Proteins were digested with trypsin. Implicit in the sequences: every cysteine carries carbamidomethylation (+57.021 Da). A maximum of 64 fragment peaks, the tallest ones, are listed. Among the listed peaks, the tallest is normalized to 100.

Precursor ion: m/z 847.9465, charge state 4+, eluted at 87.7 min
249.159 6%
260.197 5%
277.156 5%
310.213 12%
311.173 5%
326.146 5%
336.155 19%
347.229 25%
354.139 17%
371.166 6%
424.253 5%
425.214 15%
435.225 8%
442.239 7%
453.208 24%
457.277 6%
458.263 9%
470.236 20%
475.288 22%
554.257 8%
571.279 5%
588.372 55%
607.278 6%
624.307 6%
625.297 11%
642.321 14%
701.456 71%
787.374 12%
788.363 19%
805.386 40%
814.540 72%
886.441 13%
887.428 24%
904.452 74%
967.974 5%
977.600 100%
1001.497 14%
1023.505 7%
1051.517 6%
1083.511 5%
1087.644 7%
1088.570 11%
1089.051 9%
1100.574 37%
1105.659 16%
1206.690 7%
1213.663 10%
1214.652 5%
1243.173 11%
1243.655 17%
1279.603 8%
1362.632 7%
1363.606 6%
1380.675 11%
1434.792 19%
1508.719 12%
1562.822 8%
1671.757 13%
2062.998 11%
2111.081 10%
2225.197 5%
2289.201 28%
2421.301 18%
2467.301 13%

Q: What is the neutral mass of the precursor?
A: 3387.757 Da, the result of (m/z minus 1.00728) times 4.

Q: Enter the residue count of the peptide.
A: Residue count: 32.

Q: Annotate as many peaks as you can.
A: y2 (260.20) | y3 (347.23) | y4 (475.29) | y5 (588.37) | y6 (701.46) | y7 (814.54) | y8 (977.60) | y9 (1105.66) | y13 (1434.79) | y18 (2063.00) | y19^2 (1088.57) | y20 (2289.20) | y22^2 (1243.17) | b5 (371.17) | b6 (470.24) | b7 (571.28) | b8 (642.32) | b9 (805.39) | b10 (904.45) | b11 (1001.50) | b12 (1100.57) | b13 (1213.66) | y4-H2O (457.28) | y4-NH3 (458.26) | y9-H2O (1087.64) | y18-NH3^2 (1023.51) | y20-CH4SO (2225.20) | y22-CH4SO (2421.30) | y22-H2O (2467.30) | b5-NH3 (354.14) | b6-NH3 (453.21) | b7-NH3 (554.26) | b8-H2O (624.31) | b8-NH3 (625.30) | b9-H2O (787.37) | b9-NH3 (788.36) | b10-H2O (886.44) | b10-NH3 (887.43) | b22-NH3^2 (1083.51) | b25-NH3^2 (1279.60) | a6 (442.24) | int YL-CO (249.16) | int YL (277.16) | int PVI (310.21) | int TAY (336.16) | int VTAY (435.23)

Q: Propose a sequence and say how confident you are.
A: AGAGNVTAYVPVILESM[Oxidation]HQGGNTQYLLLQSIK 0.99

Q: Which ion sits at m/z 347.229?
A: m/z 347.229: y3, the last 3 residues (SIK), charge 1+.

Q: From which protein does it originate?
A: TATA-binding protein interacting (TIP20) domain-containing protein (SMACR_07972, A0A8S8ZMD9), residues 986 to 1017.

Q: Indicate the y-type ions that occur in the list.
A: y2, y3, y4, y5, y6, y7, y8, y9, y13, y18, y19, y20 and y22.

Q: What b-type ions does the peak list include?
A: b5, b6, b7, b8, b9, b10, b11, b12 and b13.